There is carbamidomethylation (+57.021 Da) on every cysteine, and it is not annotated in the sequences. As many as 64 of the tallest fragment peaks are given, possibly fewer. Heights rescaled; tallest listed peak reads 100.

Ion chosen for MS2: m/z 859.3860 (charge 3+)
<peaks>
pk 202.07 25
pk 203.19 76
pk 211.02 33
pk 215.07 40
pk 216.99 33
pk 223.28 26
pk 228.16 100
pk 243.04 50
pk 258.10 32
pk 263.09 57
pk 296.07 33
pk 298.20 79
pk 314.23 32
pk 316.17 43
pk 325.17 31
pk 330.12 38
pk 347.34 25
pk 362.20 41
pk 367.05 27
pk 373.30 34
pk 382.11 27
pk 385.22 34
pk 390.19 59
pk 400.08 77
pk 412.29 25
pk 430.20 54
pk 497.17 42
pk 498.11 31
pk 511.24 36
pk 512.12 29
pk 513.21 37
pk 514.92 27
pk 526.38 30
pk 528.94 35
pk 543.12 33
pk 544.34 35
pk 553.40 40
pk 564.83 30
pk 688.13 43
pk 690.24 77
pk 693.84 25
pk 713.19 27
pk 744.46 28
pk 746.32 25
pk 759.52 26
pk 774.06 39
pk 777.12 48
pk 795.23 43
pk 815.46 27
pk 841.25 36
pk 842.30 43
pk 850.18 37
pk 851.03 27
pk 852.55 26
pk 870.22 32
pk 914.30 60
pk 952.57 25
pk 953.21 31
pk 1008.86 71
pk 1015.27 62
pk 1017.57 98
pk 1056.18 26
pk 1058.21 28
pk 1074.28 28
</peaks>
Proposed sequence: DSLNLESNSEITEETHSHYNEK
Assignment confidence: almost certain, 99%
Mods: none | Formula: C106H162N30O45 | Calculated mass: 2575.1310 Da | Precursor error: +2.0 ppm | Share of listed intensity explained: 34% | Protein match: Uncharacterized protein YqbC (yqbC, P45919) | Measured neutral mass: 2575.136 Da
Annotation: 1017.57 y(17)++ | 690.24 y(5) | 203.19 b(2) | 1015.27 y(8) | 914.30 y(7) | 390.19 y(3) | 430.20 b(4) | 777.12 y(6) | 316.17 b(3) | 688.13 y(11)++ | 553.40 y(4) | 543.12 b(5) | 953.21 y(16)++ | 526.38 b(5)-NH3 | 744.46 y(12)++ | 1074.28 y(18)++ | 759.52 b(7) or y(6)-H2O | 852.55 y(14)++ | 412.29 b(4)-H2O

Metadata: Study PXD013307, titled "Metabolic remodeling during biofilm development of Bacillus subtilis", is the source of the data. Source species: Bacillus subtilis subsp. subtilis NCIB 3610 = ATCC 6051 = DSM 10. The sample: strain: NCIB 3610; material: pellicle biofilm cells; time: 28 h. Proteolysis: trypsin. Fragmentation was done with HCD. Fragment masses are of low resolution, good to about 0.5 m/z.